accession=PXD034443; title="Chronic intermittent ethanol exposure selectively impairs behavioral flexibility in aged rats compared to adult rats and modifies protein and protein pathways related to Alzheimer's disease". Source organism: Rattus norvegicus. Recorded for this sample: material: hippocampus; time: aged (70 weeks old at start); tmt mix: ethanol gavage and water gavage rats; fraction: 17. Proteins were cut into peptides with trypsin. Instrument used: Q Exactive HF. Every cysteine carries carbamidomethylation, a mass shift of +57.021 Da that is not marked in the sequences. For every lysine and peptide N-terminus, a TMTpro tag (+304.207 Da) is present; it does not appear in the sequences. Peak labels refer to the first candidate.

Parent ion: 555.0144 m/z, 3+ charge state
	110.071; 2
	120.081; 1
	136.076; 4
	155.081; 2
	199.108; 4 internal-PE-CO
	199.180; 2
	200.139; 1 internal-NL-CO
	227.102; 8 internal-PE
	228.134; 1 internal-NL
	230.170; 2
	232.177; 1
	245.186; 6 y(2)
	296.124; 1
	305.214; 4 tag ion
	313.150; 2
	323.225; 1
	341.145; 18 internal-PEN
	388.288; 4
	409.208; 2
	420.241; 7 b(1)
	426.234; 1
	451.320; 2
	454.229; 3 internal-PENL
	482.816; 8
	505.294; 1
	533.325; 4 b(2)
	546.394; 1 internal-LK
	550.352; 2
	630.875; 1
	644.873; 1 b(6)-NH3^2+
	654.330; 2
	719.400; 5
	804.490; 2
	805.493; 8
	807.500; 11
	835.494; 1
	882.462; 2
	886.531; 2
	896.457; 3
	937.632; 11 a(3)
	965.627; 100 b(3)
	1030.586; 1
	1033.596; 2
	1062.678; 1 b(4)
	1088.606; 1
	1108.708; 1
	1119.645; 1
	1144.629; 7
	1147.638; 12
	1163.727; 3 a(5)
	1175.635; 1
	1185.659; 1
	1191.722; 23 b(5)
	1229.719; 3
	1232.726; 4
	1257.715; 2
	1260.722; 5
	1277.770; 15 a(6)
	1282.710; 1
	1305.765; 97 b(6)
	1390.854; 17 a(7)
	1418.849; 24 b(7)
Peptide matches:
* DLKPENLLL	favoured
* DIKPENLLI	outside chance
* DLKPENILL	outside chance
* DLKPENLLI	outside chance
Leucine and isoleucine cannot be told apart here.
Observed mass: 1662.021 Da